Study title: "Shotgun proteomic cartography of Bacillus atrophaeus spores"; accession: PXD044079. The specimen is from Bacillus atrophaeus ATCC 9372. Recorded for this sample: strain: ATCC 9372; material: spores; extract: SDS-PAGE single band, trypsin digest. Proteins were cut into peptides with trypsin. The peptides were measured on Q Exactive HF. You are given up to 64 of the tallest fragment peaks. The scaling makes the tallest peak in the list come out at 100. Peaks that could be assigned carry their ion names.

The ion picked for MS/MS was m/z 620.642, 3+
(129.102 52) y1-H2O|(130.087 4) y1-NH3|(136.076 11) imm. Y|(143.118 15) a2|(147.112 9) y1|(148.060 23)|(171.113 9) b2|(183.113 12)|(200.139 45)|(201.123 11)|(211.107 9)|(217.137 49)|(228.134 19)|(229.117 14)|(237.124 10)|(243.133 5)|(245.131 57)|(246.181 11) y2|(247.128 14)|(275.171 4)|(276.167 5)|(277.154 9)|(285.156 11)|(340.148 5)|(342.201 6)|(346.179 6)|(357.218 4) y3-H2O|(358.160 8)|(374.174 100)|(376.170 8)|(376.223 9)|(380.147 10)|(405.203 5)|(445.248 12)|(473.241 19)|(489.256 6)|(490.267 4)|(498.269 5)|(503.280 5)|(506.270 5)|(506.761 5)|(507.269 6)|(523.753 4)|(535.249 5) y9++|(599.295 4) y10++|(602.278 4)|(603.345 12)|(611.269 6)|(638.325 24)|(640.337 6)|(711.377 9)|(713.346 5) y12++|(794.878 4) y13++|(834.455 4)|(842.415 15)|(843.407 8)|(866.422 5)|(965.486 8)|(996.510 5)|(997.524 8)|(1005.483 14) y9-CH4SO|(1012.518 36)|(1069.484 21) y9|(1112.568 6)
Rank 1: VATYDLKPEM[Oxidation]SAYEVK - 90%
Mods: oxidation on M10
Molecular formula: C83H130N18O28S
Monoisotopic mass: 1858.9023 Da
Explained intensity: 20%
Precursor neutral mass: 1858.904 Da
Order not fixed by the main ion series: V1-A2, D5-L6, P8-E14